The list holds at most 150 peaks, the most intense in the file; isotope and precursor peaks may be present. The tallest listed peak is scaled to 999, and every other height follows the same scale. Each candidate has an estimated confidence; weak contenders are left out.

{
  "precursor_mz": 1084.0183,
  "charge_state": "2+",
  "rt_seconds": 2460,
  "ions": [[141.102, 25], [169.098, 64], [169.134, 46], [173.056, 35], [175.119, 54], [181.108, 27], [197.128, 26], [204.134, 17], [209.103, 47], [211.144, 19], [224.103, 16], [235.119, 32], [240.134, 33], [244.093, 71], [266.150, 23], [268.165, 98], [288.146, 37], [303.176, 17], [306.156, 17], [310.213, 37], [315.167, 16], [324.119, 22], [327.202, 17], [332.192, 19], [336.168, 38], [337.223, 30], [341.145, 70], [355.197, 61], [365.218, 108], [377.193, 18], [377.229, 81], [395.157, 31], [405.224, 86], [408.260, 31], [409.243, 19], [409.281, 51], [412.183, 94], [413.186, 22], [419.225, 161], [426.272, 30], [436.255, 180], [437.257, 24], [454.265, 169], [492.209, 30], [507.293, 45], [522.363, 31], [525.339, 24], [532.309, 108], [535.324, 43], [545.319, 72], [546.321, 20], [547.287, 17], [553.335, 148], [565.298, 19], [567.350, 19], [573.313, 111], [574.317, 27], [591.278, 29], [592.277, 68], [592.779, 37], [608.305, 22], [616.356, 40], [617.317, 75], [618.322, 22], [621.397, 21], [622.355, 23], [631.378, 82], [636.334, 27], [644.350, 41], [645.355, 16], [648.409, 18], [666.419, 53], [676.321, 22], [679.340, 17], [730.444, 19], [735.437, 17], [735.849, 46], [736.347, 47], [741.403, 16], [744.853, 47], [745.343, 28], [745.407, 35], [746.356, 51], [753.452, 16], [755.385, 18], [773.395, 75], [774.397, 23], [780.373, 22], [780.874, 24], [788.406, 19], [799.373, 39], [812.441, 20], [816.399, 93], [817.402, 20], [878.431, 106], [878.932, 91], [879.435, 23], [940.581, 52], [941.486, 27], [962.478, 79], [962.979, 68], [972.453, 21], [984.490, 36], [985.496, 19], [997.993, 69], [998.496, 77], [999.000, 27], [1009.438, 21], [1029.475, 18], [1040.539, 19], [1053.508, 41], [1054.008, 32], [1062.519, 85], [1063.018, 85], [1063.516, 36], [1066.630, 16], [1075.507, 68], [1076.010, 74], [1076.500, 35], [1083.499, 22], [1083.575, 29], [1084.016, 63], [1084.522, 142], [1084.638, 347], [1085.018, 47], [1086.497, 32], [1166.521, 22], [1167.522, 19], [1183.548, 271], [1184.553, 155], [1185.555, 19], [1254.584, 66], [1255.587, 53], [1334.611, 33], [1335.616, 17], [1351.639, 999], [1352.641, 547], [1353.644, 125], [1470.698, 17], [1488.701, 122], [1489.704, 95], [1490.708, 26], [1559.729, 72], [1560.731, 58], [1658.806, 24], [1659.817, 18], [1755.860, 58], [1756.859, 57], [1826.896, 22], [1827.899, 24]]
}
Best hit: (+43.01)-EAPAPVAHPAPGGPEEQWQR
Match probability: 99%
Close rivals: none found
Molecular formula: C95H139N29O30 | Monoisotopic mass: 2166.0243 Da | Intensity explained: 67% | Backbone bonds with an ion: 17 of 19 | Protein match: Zinc finger protein 512B (ZNF512B, Q96KM6) | Residues: 483-502 | Taxon: Homo sapiens | Observed mass: 2166.022 Da | Order taken from the database: P14-E15, Q17-W18
Interpreted peaks: 175.119 y1+ | 303.176 y2+ | 617.317 y4+ | 746.356 y5+ | 972.453 y7+ | 1029.475 y8+ | 1086.497 y9+ | 1183.548 y10+ | 592.277 y10++ | 1254.584 y11+ | 1351.639 y12+ | 676.321 y12++ | 1488.701 y13+ | 744.853 y13++ | 1559.729 y14+ | 780.373 y14++ | 1658.806 y15+ | 1755.860 y16+ | 878.431 y16++ | 1826.896 y17+ | 962.478 y18++ | 997.993 y19++ | 173.056 b1+ | 244.093 b2+ | 341.145 b3+ | 412.183 b4+ | 608.305 b6+ | 679.340 b7+ | 816.399 b8+ | 984.490 b10+ | 1166.521 y10-NH3+ | 1334.611 y12-NH3+ | 1470.698 y13-H2O+ | 735.849 y13-H2O++ | 788.406 a8+ | 1075.507 precursor-NH3++ | 1084.016 precursor++ | 141.102 internal AP-CO | 169.098 internal AP | 169.134 internal PV-CO | 181.108 internal AH-CO | 197.128 internal PV | 209.103 internal AH | 235.119 internal HP | 240.134 internal APA | 266.150 internal PAP | 268.165 internal APV | 306.156 internal AHP | 365.218 internal PAPV | 377.193 internal AHPA | 405.224 internal PVAH | 436.255 internal PAPVA | 573.313 internal PAPVAH | 413.186 b4+ isotope | 437.257 internal PAPVA isotope | 574.317 internal PAPVAH isotope | 592.779 y10++ isotope | 618.322 y4+ isotope | 736.347 y13-H2O++ isotope | 780.874 y14++ isotope | 817.402 b8+ isotope | 878.932 y16++ isotope | 879.435 y16++ 2nd isotope | 962.979 y18++ isotope | 985.496 b10+ isotope | 998.496 y19++ isotope | 999.000 y19++ 2nd isotope | 1076.010 precursor-NH3++ isotope | 1084.522 precursor++ isotope | 1085.018 precursor++ 2nd isotope | 1167.522 y10-NH3+ isotope | 1184.553 y10+ isotope | 1185.555 y10+ 2nd isotope | 1255.587 y11+ isotope | 1335.616 y12-NH3+ isotope | 1352.641 y12+ isotope | 1353.644 y12+ 2nd isotope | 1489.704 y13+ isotope | 1490.708 y13+ 2nd isotope | 1560.731 y14+ isotope | 1659.817 y15+ isotope | 1756.859 y16+ isotope | 1827.899 y17+ isotope

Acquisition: Sample: Homo sapiens. The sample: clinical group: histologically normal; time: adult; material: CD4+ T cells; extract: basic reversed-phase peptide fractionation; method: basic reversed-phase fractionation, LTQ Orbitrap Elite; fraction: 21. Proteins were cut into peptides with trypsin. How were the ions fragmented? By HCD.